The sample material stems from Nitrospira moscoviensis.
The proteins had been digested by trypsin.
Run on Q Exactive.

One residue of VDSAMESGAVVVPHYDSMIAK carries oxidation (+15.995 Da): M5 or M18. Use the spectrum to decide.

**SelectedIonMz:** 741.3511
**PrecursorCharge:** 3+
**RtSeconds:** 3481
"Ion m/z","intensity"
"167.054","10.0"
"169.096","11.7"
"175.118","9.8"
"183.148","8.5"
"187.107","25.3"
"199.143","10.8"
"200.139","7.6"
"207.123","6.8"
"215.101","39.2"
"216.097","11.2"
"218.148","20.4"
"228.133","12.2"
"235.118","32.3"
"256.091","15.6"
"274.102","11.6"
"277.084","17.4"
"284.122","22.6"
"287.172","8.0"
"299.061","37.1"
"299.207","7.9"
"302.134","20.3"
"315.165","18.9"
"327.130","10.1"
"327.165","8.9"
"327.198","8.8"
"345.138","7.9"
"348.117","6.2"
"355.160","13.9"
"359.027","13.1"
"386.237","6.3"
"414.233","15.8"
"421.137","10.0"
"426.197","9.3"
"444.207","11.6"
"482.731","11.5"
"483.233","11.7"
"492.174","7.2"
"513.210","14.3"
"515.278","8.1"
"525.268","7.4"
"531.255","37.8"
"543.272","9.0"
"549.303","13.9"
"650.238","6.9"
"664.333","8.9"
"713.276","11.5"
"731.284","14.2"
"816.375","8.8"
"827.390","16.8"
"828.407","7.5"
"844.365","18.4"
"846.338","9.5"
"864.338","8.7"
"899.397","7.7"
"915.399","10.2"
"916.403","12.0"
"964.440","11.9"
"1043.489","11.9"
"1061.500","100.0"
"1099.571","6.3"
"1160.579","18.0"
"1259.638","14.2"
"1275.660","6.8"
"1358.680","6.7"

y(9)^2 at 531.255, y(9) at 1061.500 and y(10) at 1160.579 can be matched with the modification on M5, but not with it on M18. The modification is on M5: VDSAM[Oxidation]ESGAVVVPHYDSMIAK.

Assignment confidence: 99%
Peak assignments: y(2) at 218.148, y(5) at 549.303, y(6) at 664.333, y(7) at 827.390, y(8) at 964.440, y(8)^2 at 482.731, y(9) at 1061.500, y(9)^2 at 531.255, y(10) at 1160.579, y(11) at 1259.638, b(2) at 215.101, b(3) at 302.134, b(9) at 864.338, y(2)-H2O at 200.139, y(9)-H2O at 1043.489, b(3)-H2O at 284.122, b(4)-H2O at 355.160, b(9)-H2O at 846.338, a(2) at 187.107, internal VV at 199.143, internal PH-CO at 207.123, internal SGA at 216.097, internal GAV at 228.133, internal PH at 235.118, internal DSA-H2O at 256.091, internal DSA at 274.102, internal M[Oxidation]E at 277.084, internal SGAV at 315.165, internal GAVV at 327.198, internal ESGA at 345.138, internal AM[Oxidation]E at 348.117, internal DSAM[Oxidation] at 421.137, internal PHYD at 513.210, y(8)^2+i at 483.233